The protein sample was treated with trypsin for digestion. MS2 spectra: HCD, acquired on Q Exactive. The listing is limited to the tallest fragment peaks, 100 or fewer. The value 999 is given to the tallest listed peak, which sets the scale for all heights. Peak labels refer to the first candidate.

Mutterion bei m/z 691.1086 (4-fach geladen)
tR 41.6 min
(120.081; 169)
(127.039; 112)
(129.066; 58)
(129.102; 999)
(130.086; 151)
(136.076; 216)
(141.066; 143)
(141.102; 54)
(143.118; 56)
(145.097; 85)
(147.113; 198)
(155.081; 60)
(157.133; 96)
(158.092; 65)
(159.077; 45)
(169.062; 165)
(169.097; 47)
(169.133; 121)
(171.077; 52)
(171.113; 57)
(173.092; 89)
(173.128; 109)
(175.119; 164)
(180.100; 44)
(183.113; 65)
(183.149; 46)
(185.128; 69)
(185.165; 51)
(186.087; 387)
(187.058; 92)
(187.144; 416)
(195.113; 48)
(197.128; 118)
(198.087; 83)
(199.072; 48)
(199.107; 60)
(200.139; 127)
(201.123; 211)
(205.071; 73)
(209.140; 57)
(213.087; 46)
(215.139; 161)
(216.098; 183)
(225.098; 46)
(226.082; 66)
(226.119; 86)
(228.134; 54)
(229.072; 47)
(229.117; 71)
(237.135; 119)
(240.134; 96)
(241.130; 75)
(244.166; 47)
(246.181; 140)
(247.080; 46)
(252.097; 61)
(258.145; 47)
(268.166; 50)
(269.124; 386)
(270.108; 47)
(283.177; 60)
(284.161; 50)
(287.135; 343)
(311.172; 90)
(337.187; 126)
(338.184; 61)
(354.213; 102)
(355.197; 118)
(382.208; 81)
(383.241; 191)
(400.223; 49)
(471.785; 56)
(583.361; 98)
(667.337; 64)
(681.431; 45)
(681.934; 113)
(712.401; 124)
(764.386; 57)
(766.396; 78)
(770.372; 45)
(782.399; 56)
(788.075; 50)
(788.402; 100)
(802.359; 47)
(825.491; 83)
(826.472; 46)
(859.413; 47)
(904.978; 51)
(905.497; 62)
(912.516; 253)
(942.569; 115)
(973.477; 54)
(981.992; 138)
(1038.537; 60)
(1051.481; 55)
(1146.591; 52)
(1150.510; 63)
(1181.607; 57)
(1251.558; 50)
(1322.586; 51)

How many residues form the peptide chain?
The peptide has 25 residues.

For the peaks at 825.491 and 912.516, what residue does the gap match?
The difference is 87.025, which corresponds to serine (S), residue mass 87.032.

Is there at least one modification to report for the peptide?
None.

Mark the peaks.
129.102 [y1-H2O] | 130.086 [y1-NH3] | 136.076 [imm(Y)] | 147.113 [y1] | 158.092 [a2] | 169.062 [b2-NH3] | 186.087 [b2] | 246.181 [y2] | 269.124 [b3-H2O] | 270.108 [b3-NH3] | 283.177 [y5-H2O^2] | 287.135 [b3] | 338.184 [int(SIH)] | 382.208 [b4-H2O] | 383.241 [y3] | 400.223 [b4] | 583.361 [y5] | 712.401 [y6] | 764.386 [y20^3] | 782.399 [b8-NH3] | 788.075 [y21^3] | 788.402 [y21^3+i] | 825.491 [y7] | 912.516 [y8] | 973.477 [y17-NH3^2] | 981.992 [y17^2] | 1038.537 [y18^2] | 1181.607 [y21^2]

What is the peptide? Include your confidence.
ANTIATNLSNYRDDTAKSLESIHVK
Posterior probability: 99%
Lower-ranked matches: none found

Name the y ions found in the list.
y1, y2, y3, y5, y6, y7, y8, y17, y18, y20 and y21.